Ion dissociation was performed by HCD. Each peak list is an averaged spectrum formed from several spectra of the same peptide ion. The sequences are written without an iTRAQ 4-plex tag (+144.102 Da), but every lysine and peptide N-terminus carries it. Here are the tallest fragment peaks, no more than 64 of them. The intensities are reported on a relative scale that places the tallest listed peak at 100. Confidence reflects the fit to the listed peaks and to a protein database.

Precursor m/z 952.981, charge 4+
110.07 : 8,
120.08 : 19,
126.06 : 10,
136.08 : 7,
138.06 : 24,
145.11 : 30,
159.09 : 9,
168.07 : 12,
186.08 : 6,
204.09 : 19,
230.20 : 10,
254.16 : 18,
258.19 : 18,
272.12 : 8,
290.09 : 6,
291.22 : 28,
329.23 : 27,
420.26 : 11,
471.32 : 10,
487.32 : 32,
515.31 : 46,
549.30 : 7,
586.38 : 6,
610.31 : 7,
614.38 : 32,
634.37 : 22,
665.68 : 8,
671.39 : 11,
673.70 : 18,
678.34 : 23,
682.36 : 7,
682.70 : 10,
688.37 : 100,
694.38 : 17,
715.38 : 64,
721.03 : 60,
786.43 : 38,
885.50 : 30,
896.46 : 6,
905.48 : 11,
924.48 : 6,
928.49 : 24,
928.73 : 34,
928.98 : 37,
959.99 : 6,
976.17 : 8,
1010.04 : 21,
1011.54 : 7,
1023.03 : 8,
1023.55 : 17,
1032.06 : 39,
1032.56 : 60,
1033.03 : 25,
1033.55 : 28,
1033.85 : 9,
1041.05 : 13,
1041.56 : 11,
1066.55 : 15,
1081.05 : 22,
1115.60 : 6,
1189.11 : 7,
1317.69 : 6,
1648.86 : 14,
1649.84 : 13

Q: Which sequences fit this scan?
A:
- LAWVGDVFTTTPTDPRPLTS[Phospho]PLRQAADEEEK (confidence 95%)

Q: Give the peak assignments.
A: imm F = 120.08, intact tag = 145.11, imm W = 159.09, a1 = 230.20, internal PR = 254.16, b1 = 258.19, internal VGD = 272.12, y1 = 291.22, b2 = 329.23, y2 = 420.26, a3 = 487.32, b3 = 515.31, y3 = 549.30, a4 = 586.38, y9^2 = 610.31, b4 = 614.38, y4 = 678.34, y11^2 = 715.38, y17^3 = 721.03, b6 = 786.43, b7 = 885.50, y15-H3PO4^2 = 905.48, precursor-H3PO4^4 = 928.49, precursor-H3PO4^4 M+1 = 928.73, precursor-H3PO4^4 M+2 = 928.98, y17-H3PO4^2 = 1032.06, b8 = 1032.56, b8 M+1 = 1033.55, y17^2 = 1081.05, b9-H2O = 1115.60, b11-H2O = 1317.69

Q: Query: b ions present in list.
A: b1, b2, b3, b4, b6, b7 and b8.

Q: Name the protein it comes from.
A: Protein PRRC2A (Prrc2a, Q7TSC1), residues 789 to 819.

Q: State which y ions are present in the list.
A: y1, y2, y3, y4, y9, y11 and y17.

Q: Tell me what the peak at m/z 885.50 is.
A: The peak at m/z 885.50 is the ion b7, which here means the first 7 residues (LAWVGDV), charge 1+.